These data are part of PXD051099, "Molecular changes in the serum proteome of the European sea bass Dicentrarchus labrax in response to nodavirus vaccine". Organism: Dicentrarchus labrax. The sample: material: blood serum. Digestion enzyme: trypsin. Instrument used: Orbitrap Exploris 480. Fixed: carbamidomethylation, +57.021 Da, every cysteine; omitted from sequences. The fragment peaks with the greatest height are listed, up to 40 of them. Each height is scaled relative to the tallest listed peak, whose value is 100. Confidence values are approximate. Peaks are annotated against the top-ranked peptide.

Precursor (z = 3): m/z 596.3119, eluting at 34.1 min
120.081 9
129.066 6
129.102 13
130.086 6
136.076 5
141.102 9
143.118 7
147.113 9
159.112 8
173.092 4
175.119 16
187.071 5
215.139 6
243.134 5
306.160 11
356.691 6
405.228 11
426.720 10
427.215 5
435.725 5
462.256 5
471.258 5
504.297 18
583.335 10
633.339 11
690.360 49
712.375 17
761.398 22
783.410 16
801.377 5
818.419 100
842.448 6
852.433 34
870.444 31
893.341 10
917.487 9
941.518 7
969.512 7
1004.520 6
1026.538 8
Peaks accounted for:
- y1, 175.119
- y2, 306.160
- y3, 405.228
- y4, 504.297
- y5, 633.339
- y6, 690.360
- y7, 761.398
- y8, 818.419
- y9, 917.487
- y10, 1004.520
- b5, 583.335
- b6, 712.375
- b6²⁺, 356.691
- b7, 783.410
- b8, 870.444
- b8²⁺, 435.725
- b9, 969.512
- b10, 1026.538
- b8-H2O, 852.433
- b8-H2O²⁺, 426.720
- b8-NH3²⁺, 427.215
- a8, 842.448
- a9, 941.518
- int(GA), 129.066
- int(GE), 187.071
Putative IDs: {"IRNQAEASVGAGEVVMR": "99%"}
Calculated mass: 1785.9156 Da
Error: -0.9 ppm
Intensity explained: 80%
Cleavages seen: 12 of 16
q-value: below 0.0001
Stretches of unproven order: I1-A5